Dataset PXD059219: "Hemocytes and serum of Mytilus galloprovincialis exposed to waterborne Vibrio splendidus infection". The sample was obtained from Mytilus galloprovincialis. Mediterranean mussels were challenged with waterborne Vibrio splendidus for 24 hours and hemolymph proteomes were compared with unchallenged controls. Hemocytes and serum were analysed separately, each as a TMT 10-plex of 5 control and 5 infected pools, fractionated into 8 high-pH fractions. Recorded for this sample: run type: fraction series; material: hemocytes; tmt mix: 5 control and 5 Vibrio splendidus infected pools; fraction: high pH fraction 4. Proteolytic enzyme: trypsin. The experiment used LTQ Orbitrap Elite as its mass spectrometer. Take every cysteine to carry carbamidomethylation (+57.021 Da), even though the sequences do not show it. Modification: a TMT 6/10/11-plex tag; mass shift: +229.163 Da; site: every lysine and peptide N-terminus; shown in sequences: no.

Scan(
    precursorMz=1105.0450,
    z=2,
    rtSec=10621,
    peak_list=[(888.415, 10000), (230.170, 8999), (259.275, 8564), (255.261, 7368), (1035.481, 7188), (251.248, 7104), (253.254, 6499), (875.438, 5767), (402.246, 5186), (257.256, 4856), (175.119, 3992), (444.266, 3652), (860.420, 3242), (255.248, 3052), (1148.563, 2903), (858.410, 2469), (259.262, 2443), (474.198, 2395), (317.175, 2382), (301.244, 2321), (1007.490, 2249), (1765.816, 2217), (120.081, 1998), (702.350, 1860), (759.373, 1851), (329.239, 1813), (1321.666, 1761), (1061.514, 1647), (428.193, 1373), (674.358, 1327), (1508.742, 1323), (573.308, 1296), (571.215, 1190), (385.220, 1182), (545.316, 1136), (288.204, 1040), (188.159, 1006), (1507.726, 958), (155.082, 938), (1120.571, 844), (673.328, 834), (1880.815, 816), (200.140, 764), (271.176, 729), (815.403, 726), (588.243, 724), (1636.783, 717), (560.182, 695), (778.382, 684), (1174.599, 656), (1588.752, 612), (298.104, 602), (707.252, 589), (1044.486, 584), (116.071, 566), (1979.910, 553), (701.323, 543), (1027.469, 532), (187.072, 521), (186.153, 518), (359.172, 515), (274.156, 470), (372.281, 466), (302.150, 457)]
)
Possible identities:
1) VDEEGEFLWPGFGDNIR 99%
Modifications: only the fixed ones
Error: +2.9 ppm
Explained intensity: 62%
Backbone bonds with an ion: 13 of 16
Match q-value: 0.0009
Taxon: Mytilus galloprovincialis
Neutral mass: 2208.075 Da
Marked peaks: 888.42 b6, 230.17 tag ion, 1035.48 b7, 875.44 y8, 402.25 y3, 175.12 y1, 444.27 b2, 860.42 a6, 1148.56 b8, 858.41 y8-NH3, 474.20 internal-PGFGD, 301.24 a1, 1007.49 a7, 1765.82 y15, 120.08 Imm-F, 702.35 b4, 759.37 b5, 329.24 b1, 1321.67 y11, 1061.51 y9, 674.36 a4, 1508.74 y13 13C, 573.31 b3, 385.22 y3-NH3, 545.32 a3, 288.20 y2, 1507.73 y13, 155.08 internal-PG, 1120.57 a8, 271.18 y2-NH3, 588.24 internal-PGFGDN, 1636.78 y14, 778.38 y7, 1174.60 y10, 1044.49 y9-NH3, 187.07 internal-EG, 359.17 internal-PGFG, 302.15 internal-PGF